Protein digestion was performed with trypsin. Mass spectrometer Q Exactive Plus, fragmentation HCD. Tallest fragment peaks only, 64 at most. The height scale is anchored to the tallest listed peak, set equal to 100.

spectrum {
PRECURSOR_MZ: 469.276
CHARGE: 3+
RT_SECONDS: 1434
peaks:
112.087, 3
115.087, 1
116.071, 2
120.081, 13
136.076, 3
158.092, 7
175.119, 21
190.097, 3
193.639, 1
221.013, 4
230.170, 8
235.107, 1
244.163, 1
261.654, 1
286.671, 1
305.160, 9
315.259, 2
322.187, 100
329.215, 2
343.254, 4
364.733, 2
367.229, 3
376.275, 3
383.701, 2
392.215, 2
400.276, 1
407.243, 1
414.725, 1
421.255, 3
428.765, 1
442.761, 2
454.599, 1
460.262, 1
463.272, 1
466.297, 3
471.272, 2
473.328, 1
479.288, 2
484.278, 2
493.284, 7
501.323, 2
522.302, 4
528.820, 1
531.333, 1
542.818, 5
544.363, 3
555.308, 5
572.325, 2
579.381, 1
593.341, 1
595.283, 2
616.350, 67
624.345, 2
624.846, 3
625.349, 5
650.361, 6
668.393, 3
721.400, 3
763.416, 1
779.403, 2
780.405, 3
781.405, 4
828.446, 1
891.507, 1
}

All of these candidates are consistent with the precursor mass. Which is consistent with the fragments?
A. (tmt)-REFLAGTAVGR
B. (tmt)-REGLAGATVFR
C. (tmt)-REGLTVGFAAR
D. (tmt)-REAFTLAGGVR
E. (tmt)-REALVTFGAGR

B

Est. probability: 99%
Peaks accounted for: 175.119: y1 +R, 322.187: y2 +F, 421.255: y3 +V, 522.302: y4 +T, 261.654: y4^2, 593.341: y5 +A, 650.361: y6 +G, 721.400: y7 +A, 891.507: y9 +GL, 193.639: b1^2 +(tmt)-R, 286.671: b3^2 +EG, 407.243: b6^2 +LAG, 442.761: b7^2 +A, 493.284: b8^2 +T, 542.818: b9^2 +V, 616.350: b10^2 +F, 158.092: y1-NH3, 305.160: y2-NH3, 555.308: b3-NH3, 668.393: b4-NH3, 484.278: b8-H2O^2, 463.272: precursor-H2O^3, 112.087: R-NH3 immonium, 120.081: F immonium, 230.170: intact tag